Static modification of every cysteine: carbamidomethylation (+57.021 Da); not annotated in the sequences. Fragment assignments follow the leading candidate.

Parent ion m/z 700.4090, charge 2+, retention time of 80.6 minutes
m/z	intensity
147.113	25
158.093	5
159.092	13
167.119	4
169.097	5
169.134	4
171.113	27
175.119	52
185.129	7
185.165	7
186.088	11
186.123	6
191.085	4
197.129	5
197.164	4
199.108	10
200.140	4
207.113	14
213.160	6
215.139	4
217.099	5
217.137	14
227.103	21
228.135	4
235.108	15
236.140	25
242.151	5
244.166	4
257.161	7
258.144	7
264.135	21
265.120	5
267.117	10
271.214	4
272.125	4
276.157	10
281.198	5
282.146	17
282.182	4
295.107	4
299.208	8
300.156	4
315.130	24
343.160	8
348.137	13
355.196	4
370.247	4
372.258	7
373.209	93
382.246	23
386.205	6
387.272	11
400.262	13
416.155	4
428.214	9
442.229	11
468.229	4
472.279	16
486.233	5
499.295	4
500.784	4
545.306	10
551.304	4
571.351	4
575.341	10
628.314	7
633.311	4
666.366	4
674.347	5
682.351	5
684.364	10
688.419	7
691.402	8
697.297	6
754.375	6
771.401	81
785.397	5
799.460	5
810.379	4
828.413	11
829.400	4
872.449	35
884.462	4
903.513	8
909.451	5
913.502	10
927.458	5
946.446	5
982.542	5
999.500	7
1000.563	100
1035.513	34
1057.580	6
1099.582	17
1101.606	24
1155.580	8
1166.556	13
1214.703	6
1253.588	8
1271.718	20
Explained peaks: 175.119 (y(1) +R), 575.341 (y(5)), 688.419 (y(6) +I), 903.513 (y(8) +SQ), 1000.563 (y(9) +P), 500.784 (y(9)^2+), 1101.606 (y(10) +T), 551.304 (y(10)^2+), 1214.703 (y(11) +L), 1271.718 (y(12) +G), 186.123 (b(2) +KG), 299.208 (b(3) +L), 400.262 (b(4) +T), 158.093 (y(1)-NH3), 799.460 (y(7)-NH3), 982.542 (y(9)-H2O), 169.097 (b(2)-NH3), 281.198 (b(3)-H2O), 282.182 (b(3)-NH3), 382.246 (b(4)-H2O), 271.214 (a(3)), 372.258 (a(4)), 691.402 (p-H2O^2+), 386.205 (int. SQIG)
Rank 1: KGLTPSQIGVMLR 0.98
Mods: none | Calculated mass: 1398.8017 Da | Protein match: Small ribosomal subunit protein uS15 (RpS13, Q5UAN0) | Position in protein: 43-55 | Observed mass: 1398.803 Da | Residues the ladder does not order: S6-Q7, G9-L12
Probable co-eluting peptide: FSMYTPELQER (2+, m/z 700.83): 235.108 (b(2)), 545.306 (y(4)), 674.347 (y(5)), 771.401 (y(6)), 872.449 (y(7)), 1035.513 (y(8)), 1166.556 (y(9)), 1253.588 (y(10))

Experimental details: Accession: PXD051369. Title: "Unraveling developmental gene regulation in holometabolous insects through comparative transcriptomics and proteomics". Sample: Bombyx mori. Sample details: material: whole animal; time: egg, freshly laid (white); stage: egg. Proteins were subjected to digestion with trypsin. Instrument = Orbitrap Exploris 480; fragmentation = HCD.